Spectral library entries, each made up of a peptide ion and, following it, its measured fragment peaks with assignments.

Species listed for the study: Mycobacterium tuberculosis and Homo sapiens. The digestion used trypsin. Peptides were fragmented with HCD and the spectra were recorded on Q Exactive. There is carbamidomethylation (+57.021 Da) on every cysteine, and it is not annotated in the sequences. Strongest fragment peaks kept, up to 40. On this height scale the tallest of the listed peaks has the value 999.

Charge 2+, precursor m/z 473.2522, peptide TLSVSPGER
101.071 223
110.071 78
115.086 67
116.071 59
119.049 76
129.102 308
130.065 77
130.086 105
132.080 66
133.043 58
136.075 821
143.117 70
147.112 116
158.092 72 y1-NH3
159.091 225
159.112 111 internal SV-CO
170.059 78
175.119 384 y1
185.164 64
187.107 58 internal SV
187.144 999 a2
191.081 253
201.123 64 internal LS
204.134 150
215.139 166 b2
237.122 207
255.145 56
284.160 96 b3-H2O
319.161 69
322.155 92
441.208 167 y4-NH3
443.681 77
458.235 173 y4
545.266 194 y5
593.236 90
594.234 98
598.352 55
644.335 123 y6
731.366 643 y7
733.397 57
Posterior probability: 99%